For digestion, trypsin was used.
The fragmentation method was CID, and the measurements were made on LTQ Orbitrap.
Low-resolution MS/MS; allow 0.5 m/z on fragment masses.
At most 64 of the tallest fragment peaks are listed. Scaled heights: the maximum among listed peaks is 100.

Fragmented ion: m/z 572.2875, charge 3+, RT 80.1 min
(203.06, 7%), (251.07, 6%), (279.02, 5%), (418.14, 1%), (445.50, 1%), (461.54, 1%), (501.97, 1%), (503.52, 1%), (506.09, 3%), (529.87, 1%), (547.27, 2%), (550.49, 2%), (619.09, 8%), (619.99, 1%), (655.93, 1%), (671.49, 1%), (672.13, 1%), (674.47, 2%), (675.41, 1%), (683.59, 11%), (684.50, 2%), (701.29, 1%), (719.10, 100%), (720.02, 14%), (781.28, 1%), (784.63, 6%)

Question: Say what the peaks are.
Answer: y5+ 547.27, y11++ 619.09, y12++ 683.59, y13++ 719.10, y14++ 784.63, b2+ 279.02, y12-H2O++ 674.47, a2+ 251.07

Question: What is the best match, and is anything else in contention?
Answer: FMAEAYILTKEEGGR 0.99

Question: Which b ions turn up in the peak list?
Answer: b2.

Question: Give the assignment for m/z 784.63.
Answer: The peak at m/z 784.63 is the ion y14++, which here means the last 14 residues (MAEAYILTKEEGGR), charge 2+.